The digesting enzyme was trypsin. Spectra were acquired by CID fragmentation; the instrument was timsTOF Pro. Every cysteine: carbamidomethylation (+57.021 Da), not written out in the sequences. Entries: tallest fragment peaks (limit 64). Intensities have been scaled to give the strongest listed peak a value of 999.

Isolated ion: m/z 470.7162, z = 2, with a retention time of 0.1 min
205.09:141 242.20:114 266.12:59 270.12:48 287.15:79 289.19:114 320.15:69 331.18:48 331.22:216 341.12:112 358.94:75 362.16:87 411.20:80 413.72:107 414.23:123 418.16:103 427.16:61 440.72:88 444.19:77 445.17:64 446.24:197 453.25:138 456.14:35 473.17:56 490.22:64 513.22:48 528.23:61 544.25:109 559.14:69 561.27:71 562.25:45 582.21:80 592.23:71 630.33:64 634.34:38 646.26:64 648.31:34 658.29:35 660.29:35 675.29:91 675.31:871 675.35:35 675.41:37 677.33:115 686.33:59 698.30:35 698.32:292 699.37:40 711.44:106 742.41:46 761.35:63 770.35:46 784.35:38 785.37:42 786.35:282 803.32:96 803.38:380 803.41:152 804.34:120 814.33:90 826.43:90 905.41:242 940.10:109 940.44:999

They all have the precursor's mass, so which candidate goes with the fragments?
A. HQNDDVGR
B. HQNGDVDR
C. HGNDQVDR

HQNDDVGR, labeled A.

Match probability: 99%
Explained peaks: 331.22 = y3, 446.24 = y4, 561.27 = y5, 675.31 = y6, 803.38 = y7, 266.12 = b2, 544.25 = y5-NH3, 658.29 = y6-NH3, 785.37 = y7-H2O, 786.35 = y7-NH3, 362.16 = b3-H2O, 592.23 = b5-H2O, 940.44 = precursor